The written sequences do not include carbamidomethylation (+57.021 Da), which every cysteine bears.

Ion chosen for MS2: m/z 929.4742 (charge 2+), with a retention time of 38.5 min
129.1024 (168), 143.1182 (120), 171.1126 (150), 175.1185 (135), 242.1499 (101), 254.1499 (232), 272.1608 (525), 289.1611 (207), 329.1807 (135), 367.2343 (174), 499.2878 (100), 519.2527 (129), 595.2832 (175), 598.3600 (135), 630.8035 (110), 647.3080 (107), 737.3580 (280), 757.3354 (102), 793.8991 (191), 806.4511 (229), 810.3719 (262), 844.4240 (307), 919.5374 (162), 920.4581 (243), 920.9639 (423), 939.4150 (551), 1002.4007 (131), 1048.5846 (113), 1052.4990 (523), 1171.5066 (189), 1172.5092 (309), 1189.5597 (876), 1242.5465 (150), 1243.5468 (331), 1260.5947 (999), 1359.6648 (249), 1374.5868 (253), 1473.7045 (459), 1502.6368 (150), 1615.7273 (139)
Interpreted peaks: 175.1185 [y1 +R]; 289.1611 [y2 +N]; 519.2527 [y4 +TE]; 647.3080 [y5 +Q]; 810.3719 [y6 +Y]; 939.4150 [y7 +E]; 1052.4990 [y8 +I]; 1189.5597 [y9 +H]; 595.2832 [y9++]; 1260.5947 [y10 +A]; 630.8035 [y10++]; 1359.6648 [y11 +V]; 1473.7045 [y12 +N]; 737.3580 [y12++]; 793.8991 [y13++ +I]; 844.4240 [y14++ +T]; 171.1126 [b2 +GI]; 272.1608 [b3 +T]; 499.2878 [b5 +IN]; 598.3600 [b6 +V]; 806.4511 [b8 +AH]; 919.5374 [b9 +I]; 1048.5846 [b10 +E]; 254.1499 [b3-H2O]; 367.2343 [b4-H2O]; 143.1182 [a2]; 920.9639 [prec-NH3++]; 329.1807 [internal TIN]
Top hit: GITINVAHIEYQTENR, probability 99%
Modified residues: none
Molecular formula: C80H128N24O27
Monoisotopic mass: 1856.9381 Da
Error: -2.3 ppm
Intensity explained: 78%
Cleavages seen: 13 of 15
Protein's organism: Psylliodes chrysocephalus
Order taken from the database: G1-I2, T13-E14

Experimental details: Derived from Psylliodes chrysocephalus. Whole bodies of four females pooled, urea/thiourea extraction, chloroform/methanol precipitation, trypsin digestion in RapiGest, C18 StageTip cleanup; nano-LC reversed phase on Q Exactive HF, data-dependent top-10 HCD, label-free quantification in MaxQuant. Sample details: material: whole body, adult females (pool of 4). Proteolytic enzyme: trypsin. Precursors were fragmented using HCD.